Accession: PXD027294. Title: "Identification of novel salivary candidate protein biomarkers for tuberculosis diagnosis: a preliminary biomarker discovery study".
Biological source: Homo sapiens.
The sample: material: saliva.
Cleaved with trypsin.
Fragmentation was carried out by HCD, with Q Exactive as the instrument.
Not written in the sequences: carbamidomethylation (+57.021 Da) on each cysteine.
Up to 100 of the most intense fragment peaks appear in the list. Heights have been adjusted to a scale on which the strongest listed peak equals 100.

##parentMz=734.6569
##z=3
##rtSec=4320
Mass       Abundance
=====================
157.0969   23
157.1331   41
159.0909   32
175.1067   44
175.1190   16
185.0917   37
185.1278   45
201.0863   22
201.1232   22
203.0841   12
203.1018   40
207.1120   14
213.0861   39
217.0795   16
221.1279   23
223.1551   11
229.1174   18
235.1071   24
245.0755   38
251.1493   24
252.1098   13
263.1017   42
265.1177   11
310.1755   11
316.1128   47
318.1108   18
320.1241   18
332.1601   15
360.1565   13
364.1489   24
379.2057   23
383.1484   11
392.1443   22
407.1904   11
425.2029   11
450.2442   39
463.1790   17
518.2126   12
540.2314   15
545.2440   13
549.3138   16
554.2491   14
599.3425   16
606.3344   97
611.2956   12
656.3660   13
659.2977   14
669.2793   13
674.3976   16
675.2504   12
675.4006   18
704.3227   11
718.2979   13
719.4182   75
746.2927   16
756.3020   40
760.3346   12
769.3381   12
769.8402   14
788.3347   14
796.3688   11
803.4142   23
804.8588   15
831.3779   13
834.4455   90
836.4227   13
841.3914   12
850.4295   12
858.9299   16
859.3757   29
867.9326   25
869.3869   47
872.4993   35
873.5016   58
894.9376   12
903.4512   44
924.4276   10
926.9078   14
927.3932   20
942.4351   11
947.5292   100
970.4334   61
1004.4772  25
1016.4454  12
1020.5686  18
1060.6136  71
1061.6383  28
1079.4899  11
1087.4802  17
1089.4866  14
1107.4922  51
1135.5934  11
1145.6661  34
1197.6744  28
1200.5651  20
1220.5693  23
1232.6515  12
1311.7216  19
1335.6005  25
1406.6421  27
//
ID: TTFDEAMADLHTLSEDS(+27.99)YK (probable, 90%)
Chemical formula: C94H140N22O37S; Precursor mass error: +0.8 ppm; Matched intensity: 28%; Cleavages seen: 13 of 18; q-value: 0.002; Measured neutral mass: 2200.949 Da; Residues the ladder does not order: F3-E5, S14-E15, Y18-K19
Labelled peaks:
ion	m/z
a2	175.1067
b2-H2O	185.0917
b2	203.1018
y2	310.1755
internal-DEA	316.1128
internal-MAD	318.1108
b3-H2O	332.1601
internal-TFD	364.1489
internal-FDE	392.1443
y3-H2O	407.1904
y3	425.2029
internal-FDEA	463.1790
y4	540.2314
y9-H2O^2	545.2440
y9^2	554.2491
y11-H2O^2	659.2977
y6	756.3020
y13-H2O^2	760.3346
y13^2	769.3381
y13^2+i	769.8402
y14^2	804.8588
y7	869.3869
y8	970.4334
y9-H2O	1089.4866
y9	1107.4922
y10	1220.5693
y11	1335.6005
y12	1406.6421